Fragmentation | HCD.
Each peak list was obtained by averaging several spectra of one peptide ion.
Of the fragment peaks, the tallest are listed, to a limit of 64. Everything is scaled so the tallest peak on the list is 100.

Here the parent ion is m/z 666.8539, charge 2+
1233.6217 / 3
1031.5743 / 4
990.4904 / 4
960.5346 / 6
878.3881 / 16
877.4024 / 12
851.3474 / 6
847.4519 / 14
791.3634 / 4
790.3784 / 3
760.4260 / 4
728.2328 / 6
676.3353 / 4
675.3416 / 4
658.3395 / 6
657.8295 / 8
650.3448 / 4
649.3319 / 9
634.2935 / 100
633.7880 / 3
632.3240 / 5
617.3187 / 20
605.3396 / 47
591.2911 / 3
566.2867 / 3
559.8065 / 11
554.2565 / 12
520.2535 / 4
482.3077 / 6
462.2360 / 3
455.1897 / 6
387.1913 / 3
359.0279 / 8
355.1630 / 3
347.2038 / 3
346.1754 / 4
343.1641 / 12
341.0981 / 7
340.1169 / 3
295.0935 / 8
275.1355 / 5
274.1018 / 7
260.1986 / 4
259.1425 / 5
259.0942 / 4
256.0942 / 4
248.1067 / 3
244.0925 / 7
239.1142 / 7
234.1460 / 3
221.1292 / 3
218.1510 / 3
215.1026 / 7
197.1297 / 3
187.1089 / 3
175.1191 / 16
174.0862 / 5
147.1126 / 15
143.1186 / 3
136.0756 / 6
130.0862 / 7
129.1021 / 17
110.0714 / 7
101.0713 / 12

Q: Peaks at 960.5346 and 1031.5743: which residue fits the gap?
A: Difference 71.0397, in line with alanine (A) (residue mass 71.0371).

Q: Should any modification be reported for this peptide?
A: Yes. On the peptide: deamidation on N2.

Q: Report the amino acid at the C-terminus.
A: Lysine, symbol K.

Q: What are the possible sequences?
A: VN(deam)SALSKDEQIK [99%]

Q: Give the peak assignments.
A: immonium Q = 101.07; y1-18 = 129.10; y1-17 = 130.09; y1 = 147.11; a2 = 187.11; b2 = 215.10; internal N(deam)SA-18 = 256.09; y2 = 260.20; internal N(deam)SA = 274.10; b4-18 = 355.16; internal N(deam)SAL = 387.19; y10^2+ = 559.81; y11^2+ = 617.32; y5 = 632.32; precursor-17^2+ = 658.34; y6 = 760.43; y7 = 847.45; y8 = 960.53; y9 = 1031.57; y11 = 1233.62

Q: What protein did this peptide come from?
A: Outer membrane lipoprotein DolP (dolP, P64596), residues 54 to 65.

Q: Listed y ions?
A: y1, y2, y5, y6, y7, y8, y9, y10 and y11.